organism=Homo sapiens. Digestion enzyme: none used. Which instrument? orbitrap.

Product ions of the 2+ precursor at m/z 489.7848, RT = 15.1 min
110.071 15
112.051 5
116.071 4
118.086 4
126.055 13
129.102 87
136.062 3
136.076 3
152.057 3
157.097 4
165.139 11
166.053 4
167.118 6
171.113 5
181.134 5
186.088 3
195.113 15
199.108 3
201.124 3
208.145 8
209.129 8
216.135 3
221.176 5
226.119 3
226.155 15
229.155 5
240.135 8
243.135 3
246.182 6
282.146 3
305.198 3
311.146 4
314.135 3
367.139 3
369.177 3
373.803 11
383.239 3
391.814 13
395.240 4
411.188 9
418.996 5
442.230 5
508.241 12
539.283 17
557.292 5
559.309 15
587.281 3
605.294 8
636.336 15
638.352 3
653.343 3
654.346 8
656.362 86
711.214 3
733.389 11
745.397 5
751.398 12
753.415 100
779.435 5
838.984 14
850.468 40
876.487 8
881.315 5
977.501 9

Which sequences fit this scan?
KPPPPSEKV (99%)

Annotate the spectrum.
118.086: y_1 | 167.118: internal PP-28 | 195.113: internal PP | 208.145: b_2-18 | 209.129: b_2-17 | 226.155: b_2 | 229.155: y_2-17 | 246.182: y_2 | 282.146: internal PPS | 305.198: b_3-18 | 314.135: internal PSE | 411.188: internal PPSE | 442.230: internal PSEK | 508.241: internal PPPSE | 539.283: internal PPSEK | 559.309: y_5 | 605.294: internal PPPPSE | 636.336: internal PPPSEK | 638.352: y_6-18 | 656.362: y_6 | 733.389: b_7 | 753.415: y_7 | 850.468: y_8

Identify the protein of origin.
BAG family molecular chaperone regulator 3 (BAG3, O95817), residues 354 to 362.

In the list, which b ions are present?
b2 and b7.

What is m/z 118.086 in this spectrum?
The signal at m/z 118.086 is annotated y_1: the last residue (V), charge 1+.